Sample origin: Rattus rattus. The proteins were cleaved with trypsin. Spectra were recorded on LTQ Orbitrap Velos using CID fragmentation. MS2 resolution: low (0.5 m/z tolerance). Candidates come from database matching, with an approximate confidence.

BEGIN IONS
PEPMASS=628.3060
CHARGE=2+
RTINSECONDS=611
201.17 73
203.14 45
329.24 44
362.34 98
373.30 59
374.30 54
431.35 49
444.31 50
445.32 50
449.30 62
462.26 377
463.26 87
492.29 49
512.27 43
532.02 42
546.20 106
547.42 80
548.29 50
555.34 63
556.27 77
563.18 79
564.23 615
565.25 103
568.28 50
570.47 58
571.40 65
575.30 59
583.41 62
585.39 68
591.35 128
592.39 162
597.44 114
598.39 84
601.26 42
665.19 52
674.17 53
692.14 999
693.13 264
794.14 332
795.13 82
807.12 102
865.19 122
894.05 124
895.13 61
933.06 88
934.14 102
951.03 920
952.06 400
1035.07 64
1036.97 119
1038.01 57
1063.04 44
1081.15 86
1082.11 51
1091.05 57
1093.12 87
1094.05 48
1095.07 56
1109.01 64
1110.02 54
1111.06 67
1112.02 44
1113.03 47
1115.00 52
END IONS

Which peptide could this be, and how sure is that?
(itraq8)-GSDTEASER (0.99)

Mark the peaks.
{"y4": 462.26, "y4 13C": 463.26, "b3-H2O": 546.20, "b3": 564.23, "b3 13C": 565.25, "y5": 591.35, "b4": 665.19, "y6-H2O": 674.17, "y6": 692.14, "y6 13C": 693.13, "b5": 794.14, "b5 13C": 795.13, "y7": 807.12, "b6": 865.19, "y8": 894.05, "y8 13C": 895.13, "b7-H2O": 934.14, "b8": 1081.15, "b8 13C": 1082.11}

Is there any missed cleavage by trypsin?
None were missed.

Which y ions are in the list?
y4, y5, y6, y7 and y8.

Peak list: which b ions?
b3, b4, b5, b6 and b8.